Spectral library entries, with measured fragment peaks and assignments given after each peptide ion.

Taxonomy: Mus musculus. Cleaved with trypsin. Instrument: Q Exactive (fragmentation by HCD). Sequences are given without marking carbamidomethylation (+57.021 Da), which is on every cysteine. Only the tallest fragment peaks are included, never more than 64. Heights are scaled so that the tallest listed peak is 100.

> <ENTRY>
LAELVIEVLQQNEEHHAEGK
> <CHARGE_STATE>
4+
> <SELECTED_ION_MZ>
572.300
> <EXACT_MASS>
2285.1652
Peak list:
157.133|46 = a2
173.129|65
175.119|38
183.149|20
185.129|83 = b2
185.165|32
197.128|17
199.181|56
201.087|22
201.123|99
204.135|25 = y2
213.159|30
214.119|25
215.139|42
227.176|80
229.118|27
242.150|22
243.133|47
294.180|20
314.172|73 = b3
315.170|24 = y3-H2O
342.201|31 = ELV internal
402.205|35
404.211|17 = y4
413.239|19 = AELV internal
427.255|29 = b4
511.258|23
511.586|19
512.253|28
515.293|20
516.294|100
520.746|45
521.253|48
526.323|42 = b5
531.289|19
541.272|19 = y5
541.346|17
581.251|39 = y10-NH3++
615.359|39
616.347|21
628.342|39
636.272|25
644.785|27 = y11-H2O++
645.281|99 = y11-NH3++
653.797|23 = y11++
655.368|18
710.335|49 = y12++
710.841|51 = y12++ isotope
746.408|31
754.445|27
757.886|17
758.384|17
759.864|28 = y13++
760.368|38 = y13++ isotope
801.497|18
803.406|76
807.370|19 = y7
824.389|29 = y14++
860.444|46
881.441|22
915.502|19
916.484|30
930.963|19
1050.446|20 = y9
Confidence in the match: 99%

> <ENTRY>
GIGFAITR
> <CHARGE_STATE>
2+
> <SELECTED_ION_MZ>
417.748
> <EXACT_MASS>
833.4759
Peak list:
69.070|2
70.066|11
72.081|11
74.061|3 = Imm-T
75.056|8
84.045|1
84.081|3
86.091|2
86.097|54 = Imm-L/I
88.040|2
92.169|2
102.055|1
110.072|10
112.087|3 = Imm-R-NH3
120.072|2
120.081|41 = Imm-F
129.103|5
130.086|3
136.076|2
143.118|100 = a2
147.113|4
158.093|3 = y1-NH3
159.092|1
166.061|2
171.113|19 = b2
173.129|2
175.119|11 = y1
177.102|10 = GF-CO internal
185.165|2
199.180|2
201.124|13
205.097|5 = GF internal
216.099|2
223.108|4
228.134|6 = b3
229.119|2
233.166|1
251.151|2
259.141|4 = y2-NH3
272.173|1
276.135|5 = GFA internal
276.168|3 = y2
277.164|3
288.203|3
294.182|1
322.187|2
347.140|2
360.203|3
375.236|5
389.253|6 = y3
391.236|1
400.216|3
408.209|2
408.742|7 = precursor-H2O++
460.289|18 = y4
522.302|3
527.259|6
549.281|1
579.324|3
582.343|3
584.283|2
606.333|4
607.357|5 = y5
664.379|47 = y6
Confidence in the match: 99%

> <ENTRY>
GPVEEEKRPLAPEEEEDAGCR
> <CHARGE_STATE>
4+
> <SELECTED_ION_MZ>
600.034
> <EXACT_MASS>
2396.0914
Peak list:
168.323|6
173.092|16
175.119|54 = y1
183.077|6
185.056|12
187.072|9 = DA internal
199.109|9 = PE-CO internal
201.088|7
201.124|10
203.067|7
207.114|20
209.106|9
212.104|7
214.156|6
215.143|6
219.109|7
223.157|10
224.958|6
226.155|8 = a3
227.103|20 = PE internal
232.108|7 = y4++
241.082|31 = EE-H2O internal
244.166|19
259.094|11 = EE internal
282.183|7 = PLA internal
335.150|11 = y2
341.146|14
356.148|12 = PEE internal
370.211|10
383.198|10
392.171|100 = y3
463.209|85 = y4
491.242|9
491.740|19
500.249|96
531.272|11
543.766|27
552.281|27
556.226|9
559.307|11 = b10-H2O++
578.236|79 = y5
582.767|15
591.278|14
603.829|37 = b11++
677.303|10
684.334|20
702.885|14
707.279|43 = y6
713.013|10
713.351|37
716.876|48 = b13++
737.352|13
767.385|12
767.902|11
773.400|22
781.396|50 = b14++
818.316|16 = y7-H2O
836.327|16 = y7
845.921|37 = b15++
968.445|16
999.491|17
1206.635|20
1308.661|15
1835.225|10
Confidence in the match: 99%